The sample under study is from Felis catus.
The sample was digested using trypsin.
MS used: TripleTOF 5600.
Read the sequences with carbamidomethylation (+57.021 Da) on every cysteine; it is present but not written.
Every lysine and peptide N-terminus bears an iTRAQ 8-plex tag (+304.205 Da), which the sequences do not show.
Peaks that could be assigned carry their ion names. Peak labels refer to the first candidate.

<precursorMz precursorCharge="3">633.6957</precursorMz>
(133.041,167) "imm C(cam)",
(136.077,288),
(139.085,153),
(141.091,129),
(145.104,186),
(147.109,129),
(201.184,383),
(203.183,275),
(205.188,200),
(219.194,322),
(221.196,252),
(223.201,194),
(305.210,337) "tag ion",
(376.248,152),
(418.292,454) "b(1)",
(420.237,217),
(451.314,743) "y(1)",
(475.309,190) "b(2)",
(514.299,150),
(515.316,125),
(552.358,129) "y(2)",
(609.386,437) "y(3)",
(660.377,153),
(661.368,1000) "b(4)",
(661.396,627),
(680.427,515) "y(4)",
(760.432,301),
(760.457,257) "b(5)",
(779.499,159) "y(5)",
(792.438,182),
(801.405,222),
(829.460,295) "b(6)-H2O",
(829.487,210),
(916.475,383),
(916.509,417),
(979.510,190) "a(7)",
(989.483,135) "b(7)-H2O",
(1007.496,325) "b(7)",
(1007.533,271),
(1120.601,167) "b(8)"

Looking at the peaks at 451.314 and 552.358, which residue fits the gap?
The difference is 101.044, which corresponds to threonine (T), residue mass 101.048.

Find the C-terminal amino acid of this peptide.
It is lysine (K).

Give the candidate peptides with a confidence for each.
LGGEVSCLVAGTK
ID confidence: almost certain

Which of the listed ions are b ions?
b1, b2, b4, b5, b7 and b8.

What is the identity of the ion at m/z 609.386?
The annotation at m/z 609.386 is y(3), which stands for the last 3 residues (GTK), charge 1+.